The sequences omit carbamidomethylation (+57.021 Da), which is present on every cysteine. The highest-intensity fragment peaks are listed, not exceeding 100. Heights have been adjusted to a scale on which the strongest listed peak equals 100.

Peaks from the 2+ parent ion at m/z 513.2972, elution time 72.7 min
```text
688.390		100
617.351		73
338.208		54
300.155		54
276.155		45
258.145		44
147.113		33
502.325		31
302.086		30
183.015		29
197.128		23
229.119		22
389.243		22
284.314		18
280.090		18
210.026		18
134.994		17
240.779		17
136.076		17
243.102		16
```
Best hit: (pyro)-QLLADLIEK, 0.99
Modifications: cyclisation to pyroglutamate on the N-terminus
Calculated monoisotopic mass: 1024.5805 Da
Share of listed intensity explained: 74%
Observed mass: 1024.580 Da
Order not shown by the fragments: Q1-L3
Assigned peaks: 147.11 = y1 +K, 276.16 = y2 +E, 389.24 = y3 +I, 502.33 = y4 +L, 617.35 = y5 +D, 688.39 = y6 +A, 338.21 = b3 +(pyro)-QLL, 258.15 = y2-H2O, 197.13 = a2, 229.12 = internal DL, 300.16 = internal LAD

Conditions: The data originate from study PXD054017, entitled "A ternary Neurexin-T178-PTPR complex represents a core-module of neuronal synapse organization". The study covers Mus musculus and Rattus norvegicus. enzyme=trypsin.